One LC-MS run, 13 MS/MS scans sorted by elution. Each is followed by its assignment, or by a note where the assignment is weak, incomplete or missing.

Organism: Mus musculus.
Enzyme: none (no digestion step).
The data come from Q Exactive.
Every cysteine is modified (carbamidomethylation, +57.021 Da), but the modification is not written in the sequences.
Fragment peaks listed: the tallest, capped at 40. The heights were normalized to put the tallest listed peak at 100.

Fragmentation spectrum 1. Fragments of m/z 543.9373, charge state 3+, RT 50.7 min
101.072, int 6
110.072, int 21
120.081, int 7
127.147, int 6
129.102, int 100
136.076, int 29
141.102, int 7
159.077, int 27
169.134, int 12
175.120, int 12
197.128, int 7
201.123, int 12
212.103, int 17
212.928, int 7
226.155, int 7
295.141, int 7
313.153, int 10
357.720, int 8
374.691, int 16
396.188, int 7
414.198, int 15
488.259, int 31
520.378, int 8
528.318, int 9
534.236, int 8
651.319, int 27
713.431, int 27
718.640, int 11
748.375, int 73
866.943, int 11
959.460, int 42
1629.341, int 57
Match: TGVPSQTPNPYANQR (highly likely)
Matched intensity: 46% | Organism: Mus musculus
Peak annotations:
ion	m/z
y6+	748.375
y8+	959.460
y4+	488.259
immonium Y	136.076
y5+	651.319
b2+	159.077
y6++	374.691
int. PSQT	414.198
y1+	175.120
int. PSQ	313.153
int. PSQ-H2O	295.141
immonium Q	101.072

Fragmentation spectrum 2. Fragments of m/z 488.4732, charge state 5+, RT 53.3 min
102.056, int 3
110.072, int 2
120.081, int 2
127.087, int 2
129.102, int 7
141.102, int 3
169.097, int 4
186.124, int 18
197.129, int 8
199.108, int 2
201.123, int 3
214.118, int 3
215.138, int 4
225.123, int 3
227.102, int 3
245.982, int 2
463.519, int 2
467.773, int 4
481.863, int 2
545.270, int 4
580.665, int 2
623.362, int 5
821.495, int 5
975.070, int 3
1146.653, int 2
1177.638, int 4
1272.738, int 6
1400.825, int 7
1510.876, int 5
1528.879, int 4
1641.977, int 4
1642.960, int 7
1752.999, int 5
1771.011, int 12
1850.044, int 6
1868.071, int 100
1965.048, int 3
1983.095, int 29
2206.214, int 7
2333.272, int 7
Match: NVEIDPEIQKVKSREREQIK (highly likely)
Matched intensity: 74% | Organism: Homo sapiens
Peak annotations:
ion	m/z
y15+	1868.071
y16+	1983.095
a2+	186.124
y14+	1771.011
y11+	1400.825
y1-H2O+	129.102
y10+	1272.738
y15-H2O+	1850.044
y15+++	623.362
y14-H2O+	1752.999
y12-H2O+	1510.876
y13++	821.495
y13+	1641.977
y12+	1528.879
b2+	214.118
immonium E	102.056
int. PE	227.102
int. PE-CO	199.108

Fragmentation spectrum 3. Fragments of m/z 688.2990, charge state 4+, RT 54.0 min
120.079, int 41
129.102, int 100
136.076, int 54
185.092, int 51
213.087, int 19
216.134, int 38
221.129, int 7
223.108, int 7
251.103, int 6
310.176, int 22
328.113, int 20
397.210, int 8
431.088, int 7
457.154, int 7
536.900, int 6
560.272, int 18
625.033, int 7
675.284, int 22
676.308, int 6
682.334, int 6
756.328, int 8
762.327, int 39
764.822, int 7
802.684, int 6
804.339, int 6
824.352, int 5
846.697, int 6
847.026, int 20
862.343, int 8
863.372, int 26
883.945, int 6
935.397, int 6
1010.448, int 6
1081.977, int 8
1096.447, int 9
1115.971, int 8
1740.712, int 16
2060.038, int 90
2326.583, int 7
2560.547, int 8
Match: DPDEMNEDKRHSQGTFTSDYSKY (highly likely)
Matched intensity: 57% | Organism: Mus musculus
Peak annotations:
ion	m/z
immonium Y	136.076
a2+	185.092
immonium F	120.079
y6+	762.327
int. SK	216.134
y7+	863.372
y2+	310.176
b11-H2O++	675.284
b3+	328.113
b2+	213.087
y4+	560.272
b15+	1740.712
y3+	397.210
b15-NH3++	862.343
y18++	1081.977
int. YS-CO	223.108
b4+	457.154
y21+++	846.697
y8+	1010.448
int. YS	251.103
b16-H2O++	935.397

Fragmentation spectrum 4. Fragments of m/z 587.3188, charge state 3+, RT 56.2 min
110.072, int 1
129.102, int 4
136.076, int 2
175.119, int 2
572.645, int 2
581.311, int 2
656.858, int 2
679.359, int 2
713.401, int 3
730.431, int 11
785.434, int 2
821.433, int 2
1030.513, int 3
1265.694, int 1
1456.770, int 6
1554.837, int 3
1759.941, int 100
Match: TSELSRLQDSARLQR (about even)
Peak annotations:
ion	m/z
p+	1759.941
y6+	730.431
y13-NH3+	1554.837
b9+	1030.513
y6-NH3+	713.401
y11-NH3++	656.858
p-H2O+++	581.311
y14-NH3++	821.433
y1+	175.119

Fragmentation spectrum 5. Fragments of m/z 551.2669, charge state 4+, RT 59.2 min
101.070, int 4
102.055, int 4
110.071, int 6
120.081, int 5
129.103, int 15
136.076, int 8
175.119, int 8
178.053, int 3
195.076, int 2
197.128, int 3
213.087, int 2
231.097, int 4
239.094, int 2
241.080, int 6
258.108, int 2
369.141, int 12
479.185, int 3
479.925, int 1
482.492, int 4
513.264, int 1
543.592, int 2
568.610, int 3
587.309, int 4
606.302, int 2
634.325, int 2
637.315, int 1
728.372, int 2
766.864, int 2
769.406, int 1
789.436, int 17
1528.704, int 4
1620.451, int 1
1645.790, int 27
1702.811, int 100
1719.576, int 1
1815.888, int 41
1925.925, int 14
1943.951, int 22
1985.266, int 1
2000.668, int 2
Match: EEQLGPEESREEVRFPDR (highly likely)
Matched intensity: 74% | Organism: Mus musculus
Peak annotations:
ion	m/z
y14+	1702.811
y15+	1815.888
y13+	1645.790
y16+	1943.951
y6+	789.436
b3-H2O+	369.141
y1+	175.119
b2-H2O+	241.080
immonium F	120.081
immonium Q	101.070
a1+	102.055
a2+	231.097
int. EQ	258.108
int. PD	213.087
y10-NH3++	637.315

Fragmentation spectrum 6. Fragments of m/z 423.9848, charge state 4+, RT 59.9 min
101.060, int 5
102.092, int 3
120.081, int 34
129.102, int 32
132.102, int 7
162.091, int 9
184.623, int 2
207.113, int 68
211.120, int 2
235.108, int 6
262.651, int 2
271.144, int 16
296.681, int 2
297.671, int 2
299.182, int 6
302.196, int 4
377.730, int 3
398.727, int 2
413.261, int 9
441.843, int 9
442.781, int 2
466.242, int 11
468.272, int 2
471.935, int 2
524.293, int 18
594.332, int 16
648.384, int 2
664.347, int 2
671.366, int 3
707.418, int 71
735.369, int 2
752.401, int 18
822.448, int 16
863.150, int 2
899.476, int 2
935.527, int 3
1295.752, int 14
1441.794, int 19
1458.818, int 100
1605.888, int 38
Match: SFARAPQLDLKRQY (almost certain)
Matched intensity: 71% | Organism: Mus musculus
Peak annotations:
ion	m/z
y12+	1458.818
y5+	707.418
a2+	207.113
y13+	1605.888
immonium F	120.081
y12-NH3+	1441.794
y4+	594.332
y6+	822.448
y3+	466.242
int. KRQ	413.261
b2+	235.108
int. ARA	299.182
y7+	935.527
y7++	468.272
y4++	297.671

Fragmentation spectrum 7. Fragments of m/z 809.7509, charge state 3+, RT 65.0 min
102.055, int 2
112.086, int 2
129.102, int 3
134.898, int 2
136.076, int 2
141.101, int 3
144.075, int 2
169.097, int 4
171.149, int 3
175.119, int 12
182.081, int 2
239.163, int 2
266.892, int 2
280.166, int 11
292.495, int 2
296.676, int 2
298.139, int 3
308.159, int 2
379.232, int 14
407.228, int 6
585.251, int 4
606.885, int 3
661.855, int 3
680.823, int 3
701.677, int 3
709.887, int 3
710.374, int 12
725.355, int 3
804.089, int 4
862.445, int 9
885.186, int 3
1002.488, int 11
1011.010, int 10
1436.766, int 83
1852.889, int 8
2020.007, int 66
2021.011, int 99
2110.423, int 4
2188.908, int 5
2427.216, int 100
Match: (pyro)-QPVVPAEATDPVEQRAQEAPRR (highly likely)
Matched intensity: 76% | Organism: Mus musculus
Peak annotations:
ion	m/z
p+	2427.216
y18+	2021.011
y12+	1436.766
a4+	379.232
y12-NH3++	710.374
y1+	175.119
a3+	280.166
y18-NH3++	1002.488
y18++	1011.010
y15++	862.445
b4+	407.228
int. PAEATD	585.251
int. PA	169.097
int. PAE	298.139
int. PA-CO	141.101
y11-NH3++	661.855
y12-H2O++	709.887
b3+	308.159
immonium E	102.055
immonium R-NH3	112.086

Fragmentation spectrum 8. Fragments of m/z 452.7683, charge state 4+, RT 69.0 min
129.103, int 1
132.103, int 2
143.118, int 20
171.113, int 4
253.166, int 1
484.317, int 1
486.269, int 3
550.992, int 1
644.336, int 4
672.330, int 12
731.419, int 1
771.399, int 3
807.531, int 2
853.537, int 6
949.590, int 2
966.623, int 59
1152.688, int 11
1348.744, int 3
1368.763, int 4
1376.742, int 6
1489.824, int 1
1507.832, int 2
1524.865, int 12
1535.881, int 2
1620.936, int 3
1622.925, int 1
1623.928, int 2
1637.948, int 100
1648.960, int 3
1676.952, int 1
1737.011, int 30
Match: AVLRTDGEPRARLGALL (highly likely)
Matched intensity: 84% | Organism: Mus musculus
Peak annotations:
ion	m/z
y15+	1637.948
y9+	966.623
y16+	1737.011
a2+	143.118
y14+	1524.865
y11+	1152.688
b2+	171.113
y13+	1368.763
a16+	1648.960
int. LRTD	486.269
y15-NH3+	1620.936
y1+	132.103
y14-NH3+	1507.832
y9-NH3+	949.590
b16+	1676.952

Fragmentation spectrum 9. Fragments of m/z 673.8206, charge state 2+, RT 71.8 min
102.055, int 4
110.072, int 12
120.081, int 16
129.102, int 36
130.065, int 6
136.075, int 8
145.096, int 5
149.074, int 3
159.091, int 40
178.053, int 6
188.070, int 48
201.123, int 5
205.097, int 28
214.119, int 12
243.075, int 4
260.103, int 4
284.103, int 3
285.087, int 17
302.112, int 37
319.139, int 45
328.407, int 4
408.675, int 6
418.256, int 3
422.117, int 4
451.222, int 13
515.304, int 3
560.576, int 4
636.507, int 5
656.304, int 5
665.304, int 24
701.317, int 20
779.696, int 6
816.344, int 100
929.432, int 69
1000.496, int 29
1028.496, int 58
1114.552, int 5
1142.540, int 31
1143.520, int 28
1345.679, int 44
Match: TAGREADDIVNW (highly likely)
Matched intensity: 63% | Organism: Mus musculus
Peak annotations:
ion	m/z
b8+	816.344
b9+	929.432
b10+	1028.496
y2+	319.139
immonium W	159.091
y2-NH3+	302.112
b11+	1142.540
a10+	1000.496
y1+	205.097
p-NH3++	665.304
b7+	701.317
int. VN	214.119
b8++	408.675
a2+	145.096
immonium E	102.055

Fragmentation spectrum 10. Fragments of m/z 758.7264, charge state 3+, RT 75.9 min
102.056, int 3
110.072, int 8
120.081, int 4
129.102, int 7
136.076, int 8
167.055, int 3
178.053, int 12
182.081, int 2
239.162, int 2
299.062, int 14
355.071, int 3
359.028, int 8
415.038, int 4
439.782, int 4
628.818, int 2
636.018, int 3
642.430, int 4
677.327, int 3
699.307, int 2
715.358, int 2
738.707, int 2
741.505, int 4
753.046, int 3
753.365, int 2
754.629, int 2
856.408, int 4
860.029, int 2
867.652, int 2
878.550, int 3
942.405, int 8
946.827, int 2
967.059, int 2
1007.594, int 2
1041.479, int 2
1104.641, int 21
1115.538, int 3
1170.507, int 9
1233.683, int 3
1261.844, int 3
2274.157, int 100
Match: (ac)-AQERPSCAVEPEHVQRLLL (highly likely)
Matched intensity: 63% | Organism: Mus musculus
Peak annotations:
ion	m/z
p+	2274.157
y9+	1104.641
b10+	1170.507
b8+	942.405
immonium H	110.072
y6+	741.505
y5+	642.430
y7++	439.782
y7+	878.550
immonium E	102.056
y10+	1233.683
p-NH3+++	753.046
y8+	1007.594
b9+	1041.479

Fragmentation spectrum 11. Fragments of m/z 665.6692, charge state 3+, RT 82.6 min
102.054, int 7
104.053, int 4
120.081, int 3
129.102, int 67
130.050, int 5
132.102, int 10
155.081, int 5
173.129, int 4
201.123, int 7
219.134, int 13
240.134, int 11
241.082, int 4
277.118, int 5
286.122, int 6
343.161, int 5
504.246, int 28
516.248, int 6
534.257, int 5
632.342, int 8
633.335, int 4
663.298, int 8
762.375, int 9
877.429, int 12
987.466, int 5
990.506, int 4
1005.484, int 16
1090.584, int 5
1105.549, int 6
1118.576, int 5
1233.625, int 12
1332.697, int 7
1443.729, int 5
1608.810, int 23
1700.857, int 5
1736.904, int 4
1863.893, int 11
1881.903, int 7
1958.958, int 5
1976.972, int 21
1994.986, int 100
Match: (ac)-SEKFEVKDLNMKPGMSL (almost certain)
Matched intensity: 74% | Organism: Mus musculus
Peak annotations:
ion	m/z
p+	1994.986
y5+	504.246
y14+	1608.810
b8+	1005.484
y2+	219.134
y11+	1233.625
y8+	877.429
b16+	1863.893
y1+	132.102
b6+	762.375
b5+	663.298
y6+	632.342
a1+	102.054
y12+	1332.697
y2-H2O+	201.123
int. PGM	286.122
b4-H2O+	516.248
y10+	1105.549
b9+	1118.576
int. FE	277.118
b1+	130.050
b8-H2O+	987.466
a9+	1090.584
b4+	534.257
y13-H2O+	1443.729
int. PG	155.081
int. DLN	343.161
y9+	990.506
immonium M	104.053
y15+	1736.904
b2-H2O+	241.082
immonium F	120.081

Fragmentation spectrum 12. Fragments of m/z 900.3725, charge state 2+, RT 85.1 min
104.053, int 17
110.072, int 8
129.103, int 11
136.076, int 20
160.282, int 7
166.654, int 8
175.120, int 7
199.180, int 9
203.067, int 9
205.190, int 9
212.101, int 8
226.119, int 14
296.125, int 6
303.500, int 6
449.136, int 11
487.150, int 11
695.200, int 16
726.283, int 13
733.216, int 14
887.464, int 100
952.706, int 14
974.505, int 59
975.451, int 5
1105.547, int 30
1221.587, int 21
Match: DSMDMDMSPLRPQNY (highly likely)
Matched intensity: 65% | Organism: Mus musculus
Peak annotations:
ion	m/z
y7+	887.464
y8+	974.505
y9+	1105.547
immonium Y	136.076
immonium M	104.053
b6+	695.200
int. PQ	226.119
b4+	449.136
b2+	203.067
y2+	296.125

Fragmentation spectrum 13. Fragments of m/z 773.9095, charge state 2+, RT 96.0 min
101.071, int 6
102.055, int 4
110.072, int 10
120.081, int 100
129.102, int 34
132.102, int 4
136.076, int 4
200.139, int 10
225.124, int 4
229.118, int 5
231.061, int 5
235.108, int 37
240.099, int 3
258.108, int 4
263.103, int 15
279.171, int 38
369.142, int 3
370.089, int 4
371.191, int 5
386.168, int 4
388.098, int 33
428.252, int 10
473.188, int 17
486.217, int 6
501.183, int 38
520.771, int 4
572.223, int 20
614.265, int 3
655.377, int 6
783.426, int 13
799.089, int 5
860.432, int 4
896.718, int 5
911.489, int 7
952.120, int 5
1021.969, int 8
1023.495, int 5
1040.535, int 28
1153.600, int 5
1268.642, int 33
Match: AKLDNLQQEIDFL (almost certain)
Matched intensity: 63% | Organism: Homo sapiens
Peak annotations:
ion	m/z
immonium F	120.081
y2+	279.171
int. DF-CO	235.108
b11+	1268.642
b9+	1040.535
int. DF	263.103
b7+	783.426
b2+	200.139
b4+	428.252
b8+	911.489
b6+	655.377
int. QEID	486.217
immonium Q	101.071
b10+	1153.600
b9-NH3+	1023.495
int. LD	229.118
int. QEI	371.191
b9++	520.771
int. QE	258.108
immonium E	102.055
int. QQE	386.168
y1+	132.102
int. QE-H2O	240.099